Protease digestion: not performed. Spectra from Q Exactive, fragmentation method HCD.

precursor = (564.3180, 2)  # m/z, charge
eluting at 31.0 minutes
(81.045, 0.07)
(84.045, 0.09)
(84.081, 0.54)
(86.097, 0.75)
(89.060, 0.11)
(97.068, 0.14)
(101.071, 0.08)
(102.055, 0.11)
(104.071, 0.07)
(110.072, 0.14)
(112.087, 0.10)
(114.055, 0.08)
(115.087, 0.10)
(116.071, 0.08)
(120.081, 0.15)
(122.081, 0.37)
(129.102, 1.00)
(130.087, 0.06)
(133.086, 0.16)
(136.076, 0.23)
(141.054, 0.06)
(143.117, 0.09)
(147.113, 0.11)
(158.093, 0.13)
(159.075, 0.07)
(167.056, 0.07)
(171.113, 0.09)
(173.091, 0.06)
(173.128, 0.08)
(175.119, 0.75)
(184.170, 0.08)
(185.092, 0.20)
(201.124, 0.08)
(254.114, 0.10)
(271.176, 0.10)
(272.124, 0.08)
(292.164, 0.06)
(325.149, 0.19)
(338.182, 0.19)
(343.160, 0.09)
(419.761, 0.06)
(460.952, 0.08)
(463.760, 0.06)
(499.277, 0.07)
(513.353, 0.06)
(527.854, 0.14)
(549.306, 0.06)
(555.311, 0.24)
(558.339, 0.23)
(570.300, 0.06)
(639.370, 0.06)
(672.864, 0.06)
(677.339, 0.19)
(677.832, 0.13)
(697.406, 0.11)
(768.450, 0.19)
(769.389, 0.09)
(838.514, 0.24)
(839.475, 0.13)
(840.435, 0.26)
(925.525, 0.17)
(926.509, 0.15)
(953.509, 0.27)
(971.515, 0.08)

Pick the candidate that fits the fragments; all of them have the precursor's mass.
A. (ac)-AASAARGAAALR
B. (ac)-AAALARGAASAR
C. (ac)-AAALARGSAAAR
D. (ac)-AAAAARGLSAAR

The answer is (ac)-AASAARGAAALR, option A. b and y ions matched in the spectrum: 10 for A, 4 for B, 4 for C and 4 for D.

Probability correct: 99%
Peak labels:
m/z 175.119: y1
m/z 558.339: y6
m/z 114.055: b1
m/z 185.092: b2
m/z 272.124: b3
m/z 343.160: b4
m/z 570.300: b6
m/z 769.389: b9
m/z 840.435: b10
m/z 953.509: b11
m/z 158.093: y1-NH3
m/z 271.176: y2-NH3
m/z 697.406: y7-NH3
m/z 768.450: y8-NH3
m/z 839.475: y9-NH3
m/z 925.525: y10-H2O
m/z 926.509: y10-NH3
m/z 463.760: y10-NH3 2+
m/z 499.277: y11-NH3 2+
m/z 254.114: b3-H2O
m/z 325.149: b4-H2O
m/z 555.311: precursor-H2O 2+
m/z 159.075: internal AS
m/z 86.097: imm L/I
m/z 112.087: imm R-NH3